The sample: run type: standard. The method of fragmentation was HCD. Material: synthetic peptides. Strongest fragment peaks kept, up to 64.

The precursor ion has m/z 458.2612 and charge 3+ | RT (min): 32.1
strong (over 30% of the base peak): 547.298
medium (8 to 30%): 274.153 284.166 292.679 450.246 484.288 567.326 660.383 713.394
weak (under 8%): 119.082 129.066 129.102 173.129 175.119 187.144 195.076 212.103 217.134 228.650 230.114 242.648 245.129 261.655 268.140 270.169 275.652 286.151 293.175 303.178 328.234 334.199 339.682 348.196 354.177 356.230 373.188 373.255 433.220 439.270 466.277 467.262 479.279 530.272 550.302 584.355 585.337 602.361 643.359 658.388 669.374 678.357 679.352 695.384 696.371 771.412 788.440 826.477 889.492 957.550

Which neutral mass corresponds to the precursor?
A neutral mass of 1371.762 Da follows from (m/z − 1.00728) × 3.

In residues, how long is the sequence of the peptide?
12 residues.

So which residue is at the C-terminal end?
That is arginine (R).

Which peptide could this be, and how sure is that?
KGGIQTQLPFQR
Estimated probability: 99%

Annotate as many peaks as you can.
y1 at 175.119, y2 at 303.178, y3 at 450.246, y4 at 547.298, y4^2 at 274.153, y5 at 660.383, y6 at 788.440, y7 at 889.492, b4 at 356.230, b5 at 484.288, b5^2 at 242.648, b6 at 585.337, b6^2 at 293.175, b7 at 713.394, b8 at 826.477, y2-NH3 at 286.151, y3-NH3 at 433.220, y4-NH3 at 530.272, y5-NH3 at 643.359, y6-NH3 at 771.412, b5-H2O at 466.277, b5-NH3 at 467.262, b6-H2O at 567.326, b6-H2O^2 at 284.166, b7-H2O at 695.384, b7-NH3 at 696.371, b7-H2O^2 at 348.196, a4 at 328.234, internal QT-H2O at 212.103, internal PF-CO at 217.134, internal QT at 230.114, internal PF at 245.129, internal PFQ at 373.188

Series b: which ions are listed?
b4, b5, b6, b7 and b8.